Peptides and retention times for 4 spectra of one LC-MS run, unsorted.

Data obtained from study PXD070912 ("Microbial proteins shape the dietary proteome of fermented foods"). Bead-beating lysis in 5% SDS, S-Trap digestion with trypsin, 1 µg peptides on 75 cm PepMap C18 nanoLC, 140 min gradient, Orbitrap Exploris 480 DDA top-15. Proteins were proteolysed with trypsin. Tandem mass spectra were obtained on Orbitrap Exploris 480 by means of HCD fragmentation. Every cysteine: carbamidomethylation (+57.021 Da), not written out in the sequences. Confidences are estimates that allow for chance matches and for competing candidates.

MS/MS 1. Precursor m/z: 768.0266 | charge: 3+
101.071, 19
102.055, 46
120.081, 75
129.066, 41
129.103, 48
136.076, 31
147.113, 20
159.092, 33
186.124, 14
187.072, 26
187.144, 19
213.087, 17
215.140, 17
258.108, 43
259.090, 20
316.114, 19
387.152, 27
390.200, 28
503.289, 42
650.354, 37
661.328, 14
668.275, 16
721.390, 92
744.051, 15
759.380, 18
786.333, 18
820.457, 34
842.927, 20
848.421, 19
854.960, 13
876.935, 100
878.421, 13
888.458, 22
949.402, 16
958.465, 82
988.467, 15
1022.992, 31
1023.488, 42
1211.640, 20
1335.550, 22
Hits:
1. AGEEYGGGRDLDDFVAFINEK: 0.99
Peak labels: 147.11 = y1 | 390.20 = y3 | 503.29 = y4 | 650.35 = y5 | 721.39 = y6 | 820.46 = y7 | 848.42 = y15++ | 876.94 = y16++ | 958.47 = y17++ | 1022.99 = y18++ | 129.07 = b2 | 258.11 = b3 | 387.15 = b4 | 1335.55 = b13 | 668.28 = b13++ | 129.10 = y1-H2O | 101.07 = a2 | 187.07 = int GE | 316.11 = int GEE | 102.06 = immonium E | 120.08 = immonium F | 136.08 = immonium Y | 1023.49 = y18++ isotope
Elution time: 90.4 minutes

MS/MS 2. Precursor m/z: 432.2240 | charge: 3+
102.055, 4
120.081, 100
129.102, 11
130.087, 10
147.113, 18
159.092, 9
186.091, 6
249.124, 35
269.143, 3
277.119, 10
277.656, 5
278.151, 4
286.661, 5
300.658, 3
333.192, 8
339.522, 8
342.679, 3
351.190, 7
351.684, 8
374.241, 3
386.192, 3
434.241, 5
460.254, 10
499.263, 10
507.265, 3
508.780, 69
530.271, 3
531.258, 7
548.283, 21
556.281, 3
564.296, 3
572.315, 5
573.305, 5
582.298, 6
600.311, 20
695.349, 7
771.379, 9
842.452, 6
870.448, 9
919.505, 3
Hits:
1. LRDNTFNTWK: 0.99
Peak labels: 147.11 = y1 | 333.19 = y2 | 434.24 = y3 | 548.28 = y4 | 695.35 = y5 | 499.26 = b4 | 600.31 = b5 | 300.66 = b5++ | 129.10 = y1-H2O | 130.09 = y1-NH3 | 530.27 = y4-H2O | 531.26 = y4-NH3 | 582.30 = b5-H2O | 572.32 = a5 | 249.12 = int TF | 120.08 = immonium F | 159.09 = immonium W
Elution time: 46.4 minutes

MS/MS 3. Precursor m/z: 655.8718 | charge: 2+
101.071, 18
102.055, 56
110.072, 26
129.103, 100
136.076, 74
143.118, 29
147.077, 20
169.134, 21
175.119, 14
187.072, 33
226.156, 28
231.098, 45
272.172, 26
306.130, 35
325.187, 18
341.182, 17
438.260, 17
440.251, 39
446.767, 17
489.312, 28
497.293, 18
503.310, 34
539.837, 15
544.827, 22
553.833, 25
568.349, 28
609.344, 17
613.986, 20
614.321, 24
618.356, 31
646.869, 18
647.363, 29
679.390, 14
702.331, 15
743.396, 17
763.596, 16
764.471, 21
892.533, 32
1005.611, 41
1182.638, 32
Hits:
1. KPDVKPVQITEG: 0.99
Peak labels: 306.13 = y3 | 743.40 = y7 | 1182.64 = y11 | 226.16 = b2 | 341.18 = b3 | 440.25 = b4 | 568.35 = b5 | 764.47 = b7 | 892.53 = b8 | 446.77 = b8++ | 1005.61 = b9 | 503.31 = b9++ | 553.83 = b10++ | 618.36 = b11++ | 187.07 = y2-H2O | 544.83 = b10-H2O++ | 609.34 = b11-H2O++ | 646.87 = parent-H2O++ | 647.36 = parent-NH3++ | 231.10 = int TE | 325.19 = int PVQ | 101.07 = immonium Q | 102.06 = immonium E
Elution time: 43.6 minutes

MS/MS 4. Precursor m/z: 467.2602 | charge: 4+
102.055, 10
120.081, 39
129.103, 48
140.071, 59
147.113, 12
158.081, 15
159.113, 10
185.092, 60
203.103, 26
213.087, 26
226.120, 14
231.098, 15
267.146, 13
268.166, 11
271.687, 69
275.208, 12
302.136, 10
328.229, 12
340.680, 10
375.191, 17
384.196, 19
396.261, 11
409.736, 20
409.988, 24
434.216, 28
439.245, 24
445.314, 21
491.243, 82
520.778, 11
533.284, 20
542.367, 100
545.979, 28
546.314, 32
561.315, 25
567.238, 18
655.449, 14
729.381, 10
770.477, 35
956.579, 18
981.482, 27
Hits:
1. ETPQAHVFSVDLPGLKK: 0.99
Peak labels: 147.11 = y1 | 275.21 = y2 | 445.31 = y4 | 542.37 = y5 | 271.69 = y5++ | 655.45 = y6 | 328.23 = y6++ | 770.48 = y7 | 956.58 = y9 | 545.98 = y15+++ | 409.74 = y15++++ | 231.10 = b2 | 129.10 = y1-H2O | 213.09 = b2-H2O | 102.06 = a1 | 203.10 = a2 | 226.12 = int PQ | 268.17 = int LPG | 302.14 = int SVD | 396.26 = int PGLK | 434.22 = int PQAH | 533.28 = int PQAHV | 120.08 = immonium F | 409.99 = y15++++ isotope | 546.31 = y15+++ isotope
Elution time: 66.4 minutes